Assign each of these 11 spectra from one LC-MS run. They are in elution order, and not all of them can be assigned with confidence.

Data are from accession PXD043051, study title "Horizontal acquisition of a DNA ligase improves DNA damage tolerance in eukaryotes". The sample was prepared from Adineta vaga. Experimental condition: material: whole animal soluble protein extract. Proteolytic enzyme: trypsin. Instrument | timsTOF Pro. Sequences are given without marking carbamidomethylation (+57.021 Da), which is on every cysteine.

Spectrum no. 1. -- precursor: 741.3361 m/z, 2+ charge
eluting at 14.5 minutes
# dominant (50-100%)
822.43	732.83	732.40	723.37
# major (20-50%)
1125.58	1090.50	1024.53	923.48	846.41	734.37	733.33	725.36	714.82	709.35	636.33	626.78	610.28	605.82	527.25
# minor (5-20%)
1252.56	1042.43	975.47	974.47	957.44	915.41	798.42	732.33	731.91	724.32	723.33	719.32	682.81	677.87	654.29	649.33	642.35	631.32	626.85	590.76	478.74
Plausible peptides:
1. TQYDQHGETFAGK, 0.90
Marked peaks:
* 709.35 = y7
* 846.41 = y8
* 974.47 = y9
* 1252.56 = y11
* 626.78 = y11++
* 957.44 = y9-NH3
* 478.74 = y9-H2O++
* 1042.43 = b9-H2O
* 732.33 = precursor-H2O++

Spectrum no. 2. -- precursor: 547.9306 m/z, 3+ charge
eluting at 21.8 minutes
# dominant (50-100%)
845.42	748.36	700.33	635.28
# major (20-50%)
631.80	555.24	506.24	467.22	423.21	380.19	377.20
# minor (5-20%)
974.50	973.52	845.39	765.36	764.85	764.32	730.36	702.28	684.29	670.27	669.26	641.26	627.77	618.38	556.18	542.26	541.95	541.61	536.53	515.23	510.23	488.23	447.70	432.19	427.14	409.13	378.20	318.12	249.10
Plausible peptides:
1. LEHCEKPLEEAMR, 0.99
Marked peaks:
* 377.20 = y3
* 506.24 = y4
* 635.28 = y5
* 748.36 = y6
* 845.42 = y7
* 423.21 = y7++
* 973.52 = y8
* 631.80 = y10++
* 700.33 = y11++
* 764.85 = y12++
* 510.23 = y12+++
* 380.19 = b3
* 669.26 = b5
* 447.70 = b7++
* 488.23 = y4-H2O
* 730.36 = y6-H2O
* 542.26 = precursor-NH3+++
* 409.13 = internal EHC-H2O
* 427.14 = internal EHC
* 515.23 = internal CEKP
* 555.24 = internal HCEK
* 556.18 = internal EHCE
* 765.36 = y12++ iso1

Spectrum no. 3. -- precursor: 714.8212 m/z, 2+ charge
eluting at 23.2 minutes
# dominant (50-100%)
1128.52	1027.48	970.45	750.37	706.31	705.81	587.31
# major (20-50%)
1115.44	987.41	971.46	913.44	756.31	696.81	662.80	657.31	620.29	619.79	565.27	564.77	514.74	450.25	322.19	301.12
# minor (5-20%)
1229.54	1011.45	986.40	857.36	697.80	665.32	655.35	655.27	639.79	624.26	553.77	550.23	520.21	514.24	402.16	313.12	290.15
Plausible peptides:
1. DGQTGGYYHQFR, 0.99
Marked peaks:
* 322.19 = y2
* 450.25 = y3
* 587.31 = y4
* 750.37 = y5
* 913.44 = y6
* 970.45 = y7
* 1027.48 = y8
* 514.24 = y8++
* 1128.52 = y9
* 564.77 = y9++
* 657.31 = y11++
* 301.12 = b3
* 402.16 = b4
* 619.79 = y10-H2O++
* 620.29 = y10-NH3++
* 705.81 = precursor-H2O++
* 706.31 = precursor-NH3++
* 514.74 = y8++ iso1
* 565.27 = y9++ iso1

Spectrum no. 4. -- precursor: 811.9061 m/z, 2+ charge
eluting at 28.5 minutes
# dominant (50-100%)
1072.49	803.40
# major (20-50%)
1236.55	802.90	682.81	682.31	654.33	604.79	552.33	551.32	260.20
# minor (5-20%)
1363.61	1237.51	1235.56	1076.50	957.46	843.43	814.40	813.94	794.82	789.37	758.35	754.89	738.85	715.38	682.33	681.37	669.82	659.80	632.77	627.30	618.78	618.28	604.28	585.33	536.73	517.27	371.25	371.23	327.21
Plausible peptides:
1. VSELREENDYQLK, 0.99
Marked peaks:
* 260.20 = y2
* 551.32 = y4
* 654.33 = y10++
* 585.33 = b5
* 843.43 = b7
* 957.46 = b8
* 1072.49 = b9
* 1235.56 = b10
* 618.28 = b10++
* 1363.61 = b11
* 682.31 = b11++
* 738.85 = b12++
* 371.23 = y3-NH3
* 802.90 = precursor-H2O++
* 803.40 = precursor-NH3++
* 682.81 = b11++ iso1

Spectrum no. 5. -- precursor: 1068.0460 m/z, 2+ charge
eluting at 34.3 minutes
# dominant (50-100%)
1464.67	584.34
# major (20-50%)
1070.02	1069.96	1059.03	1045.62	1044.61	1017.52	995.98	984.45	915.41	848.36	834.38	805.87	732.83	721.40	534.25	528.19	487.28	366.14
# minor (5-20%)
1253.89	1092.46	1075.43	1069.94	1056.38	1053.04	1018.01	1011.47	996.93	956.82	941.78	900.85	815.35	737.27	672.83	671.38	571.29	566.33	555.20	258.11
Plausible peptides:
1. YIQENEQADPLIHPPDKK, 0.90
Marked peaks:
* 487.28 = y4
* 584.34 = y5
* 721.40 = y6
* 1044.61 = y9
* 534.25 = b4
* 566.33 = y5-H2O
* 1059.03 = precursor-H2O++
* 1045.62 = y9 iso1

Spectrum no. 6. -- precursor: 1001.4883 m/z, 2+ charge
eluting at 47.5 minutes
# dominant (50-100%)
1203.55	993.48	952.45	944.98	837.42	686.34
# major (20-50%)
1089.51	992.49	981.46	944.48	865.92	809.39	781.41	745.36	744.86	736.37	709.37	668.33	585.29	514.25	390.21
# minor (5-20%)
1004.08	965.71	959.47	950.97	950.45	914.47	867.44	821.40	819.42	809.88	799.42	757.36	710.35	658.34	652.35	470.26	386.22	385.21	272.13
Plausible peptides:
1. DGVIEASINHEQGYVQSR, 0.99
Marked peaks:
* 390.21 = y3
* 652.35 = y5
* 709.37 = y6
* 837.42 = y7
* 744.86 = y13++
* 809.39 = y14++
* 865.92 = y15++
* 272.13 = b3
* 385.21 = b4
* 514.25 = b5
* 585.29 = b6
* 757.36 = b14++
* 819.42 = y7-H2O
* 736.37 = y13-NH3++
* 992.49 = precursor-H2O++

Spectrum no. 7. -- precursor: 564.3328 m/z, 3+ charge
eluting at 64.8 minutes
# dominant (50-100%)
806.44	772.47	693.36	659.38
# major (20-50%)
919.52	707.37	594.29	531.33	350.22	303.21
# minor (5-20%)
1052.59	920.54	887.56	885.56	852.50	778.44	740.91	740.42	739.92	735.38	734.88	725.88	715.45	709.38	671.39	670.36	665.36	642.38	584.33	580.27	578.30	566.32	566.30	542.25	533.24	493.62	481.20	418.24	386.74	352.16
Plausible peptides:
1. LVHVDEILIQLDKR, 0.99
Marked peaks:
* 303.21 = y2
* 418.24 = y3
* 531.33 = y4
* 659.38 = y5
* 772.47 = y6
* 386.74 = y6++
* 885.56 = y7
* 671.39 = y11++
* 739.92 = y12++
* 493.62 = y12+++
* 350.22 = b3
* 693.36 = b6
* 806.44 = b7
* 919.52 = b8
* 665.36 = a6
* 778.44 = a7
* 352.16 = internal HVD

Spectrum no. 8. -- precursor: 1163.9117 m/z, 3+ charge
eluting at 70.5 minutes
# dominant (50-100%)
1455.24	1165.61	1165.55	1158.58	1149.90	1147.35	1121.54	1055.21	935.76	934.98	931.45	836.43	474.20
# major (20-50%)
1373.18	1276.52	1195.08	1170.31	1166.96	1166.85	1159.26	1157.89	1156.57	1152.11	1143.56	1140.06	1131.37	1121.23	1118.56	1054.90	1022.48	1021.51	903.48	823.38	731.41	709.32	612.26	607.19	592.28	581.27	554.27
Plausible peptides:
1. AGSDIHQNGWLGQSAVHTAIATGDQATADTLLNR, 0.60
Marked peaks:
* 731.41 = y6
* 903.48 = y8
* 934.98 = y18++
* 1455.24 = y28++
* 1121.23 = y32+++
* 581.27 = b6
* 709.32 = b7
* 823.38 = b8
* 1118.56 = y22-H2O++
* 1157.89 = precursor-H2O+++

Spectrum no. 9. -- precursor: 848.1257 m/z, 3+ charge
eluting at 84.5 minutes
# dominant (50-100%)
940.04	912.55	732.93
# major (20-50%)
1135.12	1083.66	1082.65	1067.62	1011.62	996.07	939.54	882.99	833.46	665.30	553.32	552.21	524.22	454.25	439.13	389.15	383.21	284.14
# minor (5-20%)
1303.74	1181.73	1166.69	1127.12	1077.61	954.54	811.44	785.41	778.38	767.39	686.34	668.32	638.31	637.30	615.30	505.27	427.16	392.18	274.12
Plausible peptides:
1. LCDYLIVNTFHVLAVNSVHSLK, 0.90
Marked peaks:
* 954.54 = y9
* 1067.62 = y10
* 1166.69 = y11
* 1303.74 = y12
* 833.46 = y15++
* 882.99 = y16++
* 939.54 = y17++
* 996.07 = y18++
* 1077.61 = y19++
* 1135.12 = y20++
* 274.12 = b2
* 389.15 = b3
* 552.21 = b4
* 665.30 = b5
* 778.38 = b6
* 524.22 = a4
* 637.30 = a5
* 392.18 = internal DYL
* 505.27 = internal DYLI
* 940.04 = y17++ iso1

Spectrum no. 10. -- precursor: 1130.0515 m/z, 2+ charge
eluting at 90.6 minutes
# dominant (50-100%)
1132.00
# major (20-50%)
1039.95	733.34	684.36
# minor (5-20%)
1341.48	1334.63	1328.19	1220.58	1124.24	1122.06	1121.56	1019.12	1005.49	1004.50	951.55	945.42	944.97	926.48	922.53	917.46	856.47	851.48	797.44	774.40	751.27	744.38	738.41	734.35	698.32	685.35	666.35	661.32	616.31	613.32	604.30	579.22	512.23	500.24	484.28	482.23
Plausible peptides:
1. EEIQLALEEAESALEQEEAK, 0.90
Marked peaks:
* 604.30 = y5
* 733.34 = y6
* 917.46 = y8
* 1004.50 = y9
* 500.24 = b4
* 613.32 = b5
* 684.36 = b6
* 797.44 = b7
* 926.48 = b8
* 482.23 = b4-H2O
* 666.35 = b6-H2O
* 484.28 = internal EIQL

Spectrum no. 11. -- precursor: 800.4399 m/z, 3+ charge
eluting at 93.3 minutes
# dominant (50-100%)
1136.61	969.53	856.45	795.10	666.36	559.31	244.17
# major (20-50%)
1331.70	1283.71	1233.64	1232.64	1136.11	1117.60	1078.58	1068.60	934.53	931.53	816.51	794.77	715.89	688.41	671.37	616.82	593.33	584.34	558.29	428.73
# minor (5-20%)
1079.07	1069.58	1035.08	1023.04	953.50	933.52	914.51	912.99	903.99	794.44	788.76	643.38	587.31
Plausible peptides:
1. KDSINLQGLVIDWDKLMSVPK, 0.45
2. KDSINLQGLIVDWDKLMSVPK, 0.30
Two adjacent residues could be the other way round.
Marked peaks (first sequence):
* 244.17 = y2
* 1331.70 = y11
* 666.36 = y11++
* 715.89 = y12++
* 1035.08 = y18++
* 1136.11 = y20++
* 558.29 = b5
* 671.37 = b6
* 856.45 = b8
* 428.73 = b8++
* 969.53 = b9
* 1068.60 = b10
* 1078.58 = b19++
* 912.99 = y16-NH3++
* 1069.58 = b19-H2O++
* 643.38 = a6
* 794.44 = precursor-H2O+++
* 794.77 = precursor-NH3+++
* 795.10 = precursor-NH3+++ iso1
* 1136.61 = y20++ iso1